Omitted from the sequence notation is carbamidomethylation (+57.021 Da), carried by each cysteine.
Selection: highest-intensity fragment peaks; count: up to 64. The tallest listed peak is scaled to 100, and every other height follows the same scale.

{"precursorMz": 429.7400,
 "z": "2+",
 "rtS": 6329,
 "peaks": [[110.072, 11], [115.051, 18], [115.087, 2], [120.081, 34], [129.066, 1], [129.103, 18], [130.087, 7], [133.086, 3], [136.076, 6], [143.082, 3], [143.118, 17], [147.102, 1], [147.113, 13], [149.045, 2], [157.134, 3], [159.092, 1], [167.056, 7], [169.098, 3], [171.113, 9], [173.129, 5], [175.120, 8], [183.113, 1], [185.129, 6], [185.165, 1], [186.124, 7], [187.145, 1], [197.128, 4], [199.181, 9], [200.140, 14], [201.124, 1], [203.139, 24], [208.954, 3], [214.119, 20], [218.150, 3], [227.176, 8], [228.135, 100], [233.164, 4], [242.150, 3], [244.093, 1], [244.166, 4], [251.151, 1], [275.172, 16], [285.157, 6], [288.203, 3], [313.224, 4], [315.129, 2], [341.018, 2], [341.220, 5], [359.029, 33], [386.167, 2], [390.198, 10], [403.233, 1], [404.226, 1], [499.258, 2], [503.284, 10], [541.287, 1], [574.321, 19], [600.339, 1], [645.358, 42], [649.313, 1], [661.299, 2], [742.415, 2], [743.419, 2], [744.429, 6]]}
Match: (carb)-AVAALDGAK
Match confidence: secure, 99%
Not ruled out: nothing close
PTMs: carbamylation on the N-terminus; Formula: C36H63N11O13; Precursor mass error: +5.5 ppm; Intensity explained: 38%; Protein: Cystathionine gamma-lyase (CTH, P32929); Residues: 74-82; Taxon: Homo sapiens; Measured neutral mass: 857.465 Da; Residues whose order the peaks leave open: none
Peak annotations:
115.051  b1
129.103  y1-H2O
130.087  y1-NH3
147.113  y1
186.124  a2
200.140  y2-H2O
201.124  y2-NH3
214.119  b2
218.150  y2
242.150  int. VAA
244.093  int. DGA
275.172  y3
285.157  b3
390.198  y4
503.284  y5
574.321  y6
645.358  y7
744.429  y8

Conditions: The sample comes from Homo sapiens. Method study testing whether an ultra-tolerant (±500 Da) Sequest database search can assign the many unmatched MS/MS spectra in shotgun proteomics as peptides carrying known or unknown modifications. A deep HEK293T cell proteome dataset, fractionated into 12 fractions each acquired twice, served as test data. The enzyme used for digestion was trypsin. Ion dissociation was performed by HCD.